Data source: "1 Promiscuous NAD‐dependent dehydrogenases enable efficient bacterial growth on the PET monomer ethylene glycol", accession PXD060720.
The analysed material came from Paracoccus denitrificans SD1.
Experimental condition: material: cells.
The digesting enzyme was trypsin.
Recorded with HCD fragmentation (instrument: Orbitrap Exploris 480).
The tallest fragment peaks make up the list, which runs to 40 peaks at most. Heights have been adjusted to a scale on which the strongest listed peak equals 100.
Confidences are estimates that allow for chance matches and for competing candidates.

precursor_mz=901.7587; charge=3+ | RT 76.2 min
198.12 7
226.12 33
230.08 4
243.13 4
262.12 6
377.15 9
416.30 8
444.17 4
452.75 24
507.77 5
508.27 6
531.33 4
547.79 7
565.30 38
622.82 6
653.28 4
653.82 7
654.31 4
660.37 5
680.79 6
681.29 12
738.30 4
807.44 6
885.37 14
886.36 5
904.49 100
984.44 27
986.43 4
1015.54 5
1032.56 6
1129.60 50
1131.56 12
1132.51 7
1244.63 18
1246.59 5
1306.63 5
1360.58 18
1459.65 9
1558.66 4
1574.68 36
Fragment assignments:
| m/z | ion |
|---|---|
| 416.30 | y3 +KLR |
| 531.33 | y4 +D |
| 660.37 | y5 +E |
| 807.44 | y6 +F |
| 904.49 | y7 +P |
| 452.75 | y7 2+ |
| 1129.60 | y9 +PQ |
| 565.30 | y9 2+ |
| 1244.63 | y10 +D |
| 622.82 | y10 2+ |
| 681.29 | b6 |
| 738.30 | b7 +G |
| 885.37 | b8 +F |
| 984.44 | b9 +V |
| 1360.58 | b12 +FND |
| 680.79 | b12 2+ |
| 1459.65 | b13 +V |
| 1574.68 | b14 +D |
| 507.77 | y8-H2O 2+ |
| 508.27 | y8-NH3 2+ |
| 653.28 | a6 |
| 198.12 | int. PQ-CO |
| 226.12 | int. PQ |
| 230.08 | int. ND |
| 243.13 | int. LE |
| 262.12 | int. FN |
| 377.15 | int. FND |
| 444.17 | int. NDVD |
Best match: GDLEEHGFVFNDVDPQPFEDKLR
Assignment confidence: almost certain
Competing matches: n/a
Modifications: none; Elemental formula: C121H175N31O40; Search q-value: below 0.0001; From protein: TRAP dicarboxylate transporter, DctP subunit (Pden_4817, A1BBI4); Location: 287-309; Taxon: Paracoccus denitrificans; Neutral mass: 2702.254 Da; Order not fixed by the main ion series: G1-H6, F10-D12, P15-Q16, K21-R23